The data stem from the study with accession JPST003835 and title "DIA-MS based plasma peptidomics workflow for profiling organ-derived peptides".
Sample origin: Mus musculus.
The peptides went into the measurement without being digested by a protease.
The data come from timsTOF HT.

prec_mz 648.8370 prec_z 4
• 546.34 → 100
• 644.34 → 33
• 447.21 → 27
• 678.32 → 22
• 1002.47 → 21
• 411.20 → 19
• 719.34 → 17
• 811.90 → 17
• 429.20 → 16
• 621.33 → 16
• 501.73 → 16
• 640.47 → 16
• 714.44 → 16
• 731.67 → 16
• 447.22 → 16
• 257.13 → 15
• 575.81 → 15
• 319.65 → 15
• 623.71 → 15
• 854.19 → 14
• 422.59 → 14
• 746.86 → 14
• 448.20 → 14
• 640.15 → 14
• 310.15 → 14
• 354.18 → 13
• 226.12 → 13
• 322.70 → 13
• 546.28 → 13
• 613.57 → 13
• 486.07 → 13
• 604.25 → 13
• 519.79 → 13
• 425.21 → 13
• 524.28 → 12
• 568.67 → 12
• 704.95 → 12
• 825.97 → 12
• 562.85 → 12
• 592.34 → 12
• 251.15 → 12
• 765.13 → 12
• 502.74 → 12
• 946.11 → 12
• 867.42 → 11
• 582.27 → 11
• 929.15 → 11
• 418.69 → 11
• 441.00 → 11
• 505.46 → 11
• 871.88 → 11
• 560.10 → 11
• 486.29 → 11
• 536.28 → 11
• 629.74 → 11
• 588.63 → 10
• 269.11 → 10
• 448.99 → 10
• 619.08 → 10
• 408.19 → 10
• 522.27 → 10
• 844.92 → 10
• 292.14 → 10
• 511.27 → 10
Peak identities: 447.21 [y4] | 546.28 [y5] | 1002.47 [y9] | 501.73 [y9^2+] | 678.32 [y12^2+] | 811.90 [y15^2+] | 251.15 [b2] | 546.34 [b5] | 714.44 [b7] | 867.42 [y16-NH3^2+] | 644.34 [precursor-H2O^4+] | 292.14 [int. PGH] | 354.18 [int. QQP] | 425.21 [int. PAQQ] | 582.27 [int. PQQPM] | 592.34 [int. PVVPAQ] | 621.33 [int. PAQQPV]
Best match: HLPVVPAQQPVAPQQPMMPVPGHH
Est. probability: 0.90
Modified residues: none; Formula: C117H182N34O29S2; Calculated monoisotopic mass: 2591.3253 Da; Precursor mass error: -2.5 ppm; Share of listed intensity explained: 38%; Bonds covered: 8 of 23; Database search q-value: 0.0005; Protein match: Amelogenin, X isoform (Amelx, P63277); Protein positions: 99-122; Observed mass: 2591.319 Da; Order not shown by the fragments: H1-L2, P3-V5, P6-A7, P10-A12, P13-Q15, P16-P19, P21-H24